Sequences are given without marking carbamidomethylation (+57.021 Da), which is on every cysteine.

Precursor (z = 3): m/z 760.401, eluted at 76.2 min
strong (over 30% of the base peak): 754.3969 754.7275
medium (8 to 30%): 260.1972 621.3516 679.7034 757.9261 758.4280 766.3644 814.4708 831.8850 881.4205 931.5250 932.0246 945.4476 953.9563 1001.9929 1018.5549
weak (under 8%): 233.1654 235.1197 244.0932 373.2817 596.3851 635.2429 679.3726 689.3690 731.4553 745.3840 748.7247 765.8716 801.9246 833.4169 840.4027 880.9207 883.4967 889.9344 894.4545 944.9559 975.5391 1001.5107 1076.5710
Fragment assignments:
260.1972,y2 +LK
373.2817,y3 +L
731.4553,y6 +MVQ
757.9261,y13^2
814.4708,y14^2 +L
931.5250,y16^2 +PH
1018.5549,y18^2 +SS
679.3726,y18^3
244.0932,b2 +QD
840.4027,b15^2
889.9344,b16^2 +V
953.9563,b17^2 +Q
635.2429,b6-NH3
765.8716,b14-H2O^2
766.3644,b14-NH3^2
831.8850,b15-NH3^2
880.9207,b16-H2O^2
881.4205,b16-NH3^2
944.9559,b17-H2O^2
945.4476,b17-NH3^2
1001.5107,b18-H2O^2
1001.9929,b18-NH3^2
754.3969,p-H2O^3
754.7275,p-NH3^3
235.1197,internal PH
679.7034,y18^3+i
758.4280,y13^2+i
932.0246,y16^2+i
Candidate: QDSSPHLTSQRPVDMVQLLK, 90%
Mods: none
Calculated mass: 2278.1740 Da
Intensity explained: 85%
Backbone bonds with an ion: 9 of 19
Species: Homo sapiens
Stretches of unproven order: Q1-D2, P5-H6, T8-D14, L19-K20

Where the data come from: Source organism: Homo sapiens. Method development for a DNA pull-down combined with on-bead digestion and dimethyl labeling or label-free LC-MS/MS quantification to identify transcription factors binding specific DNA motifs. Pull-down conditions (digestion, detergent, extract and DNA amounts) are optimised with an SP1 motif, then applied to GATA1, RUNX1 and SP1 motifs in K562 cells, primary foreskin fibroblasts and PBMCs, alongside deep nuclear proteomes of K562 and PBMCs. The proteins underwent trypsin digestion. The peptide ions were fragmented by HCD.